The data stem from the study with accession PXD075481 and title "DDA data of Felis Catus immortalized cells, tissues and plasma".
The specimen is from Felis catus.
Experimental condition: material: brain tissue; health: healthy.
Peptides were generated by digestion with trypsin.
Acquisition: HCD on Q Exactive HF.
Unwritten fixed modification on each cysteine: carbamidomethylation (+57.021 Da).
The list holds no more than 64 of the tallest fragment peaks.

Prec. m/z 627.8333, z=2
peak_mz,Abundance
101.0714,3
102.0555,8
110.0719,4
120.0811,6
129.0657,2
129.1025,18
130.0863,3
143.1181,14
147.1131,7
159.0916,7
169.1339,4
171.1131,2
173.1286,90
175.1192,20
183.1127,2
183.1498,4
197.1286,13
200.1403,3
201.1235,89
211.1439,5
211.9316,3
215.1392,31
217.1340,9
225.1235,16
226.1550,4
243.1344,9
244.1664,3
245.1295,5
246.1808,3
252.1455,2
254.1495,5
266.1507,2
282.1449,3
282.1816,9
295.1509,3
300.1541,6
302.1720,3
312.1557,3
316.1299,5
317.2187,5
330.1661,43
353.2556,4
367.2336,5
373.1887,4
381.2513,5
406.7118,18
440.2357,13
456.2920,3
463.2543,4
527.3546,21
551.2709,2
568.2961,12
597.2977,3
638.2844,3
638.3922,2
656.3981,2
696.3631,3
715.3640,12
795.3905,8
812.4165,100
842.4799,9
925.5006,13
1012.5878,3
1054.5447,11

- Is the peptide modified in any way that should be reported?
  No.

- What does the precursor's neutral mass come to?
  The neutral mass is 1253.652 Da, from (m/z − 1.00728) × 2.

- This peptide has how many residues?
  It has 11 residues.

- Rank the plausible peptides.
  #1 SLELPFQGAHR [very strong]

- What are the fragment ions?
  101.0714 [immonium Q]; 102.0555 [immonium E]; 110.0719 [immonium H]; 120.0811 [immonium F]; 129.0657 [int GA]; 173.1286 [a2]; 175.1192 [y1]; 183.1127 [b2-H2O]; 183.1498 [int LP-CO]; 201.1235 [b2]; 211.1439 [int LP]; 217.1340 [int PF-CO]; 245.1295 [int PF]; 295.1509 [y2-NH3]; 302.1720 [a3]; 312.1557 [b3-H2O]; 330.1661 [b3]; 373.1887 [int PFQ]; 406.7118 [y7++]; 440.2357 [y4]; 463.2543 [y8++]; 551.2709 [y5-NH3]; 568.2961 [y5]; 715.3640 [y6]; 795.3905 [y7-NH3]; 812.4165 [y7]; 925.5006 [y8]; 1054.5447 [y9]
Likely interfering peptide: ELGIWEPLAVK (2+, m/z 627.85): 147.1131 [y1]; 243.1344 [b2]; 246.1808 [y2]; 300.1541 [b3]; 317.2187 [y3]; 527.3546 [y5]; 656.3981 [y6]; 842.4799 [y7]; 1012.5878 [y9]